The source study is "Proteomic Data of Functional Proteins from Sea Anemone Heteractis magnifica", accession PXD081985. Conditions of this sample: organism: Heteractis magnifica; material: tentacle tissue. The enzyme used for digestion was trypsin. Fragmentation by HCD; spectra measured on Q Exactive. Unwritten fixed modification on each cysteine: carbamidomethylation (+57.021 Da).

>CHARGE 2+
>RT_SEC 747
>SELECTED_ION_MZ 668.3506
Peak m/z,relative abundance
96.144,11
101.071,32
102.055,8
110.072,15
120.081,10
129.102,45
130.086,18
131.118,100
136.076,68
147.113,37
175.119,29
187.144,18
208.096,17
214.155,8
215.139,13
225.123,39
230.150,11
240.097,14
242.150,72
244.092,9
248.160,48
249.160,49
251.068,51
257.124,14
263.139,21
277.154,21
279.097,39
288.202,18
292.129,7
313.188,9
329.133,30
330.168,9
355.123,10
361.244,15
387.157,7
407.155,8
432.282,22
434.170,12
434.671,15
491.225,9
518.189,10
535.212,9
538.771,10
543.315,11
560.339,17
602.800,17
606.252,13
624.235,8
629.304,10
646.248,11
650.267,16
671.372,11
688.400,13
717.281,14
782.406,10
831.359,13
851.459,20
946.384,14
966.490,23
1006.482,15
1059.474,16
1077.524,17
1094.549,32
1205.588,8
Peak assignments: 101.071: Imm-Q; 129.102: y1-H2O; 130.086: y1-NH3; 136.076: Imm-Y; 147.113: y1; 214.155: a2; 225.123: b2-NH3; 230.150: y2-H2O; 242.150: b2; 248.160: y2; 313.188: internal QAI; 361.244: y3; 407.155: internal QDY; 432.282: y4; 491.225: internal YQQA; 535.212: internal QQDY; 538.771: y9-H2O++; 543.315: y5-NH3; 560.339: y5; 602.800: y10-H2O++; 671.372: y6-NH3; 688.400: y6; 851.459: y7; 966.490: y8; 1077.524: y9-NH3; 1094.549: y9; 1205.588: y10-NH3
Ranked matches:
1. LQQDYQQAITK, probability 0.99
PTMs: none
Chemical formula: C58H94N16O20
Matched intensity: 47%
Cleavages seen: 9 of 10
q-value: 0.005
Residues whose order the peaks leave open: L1-Q2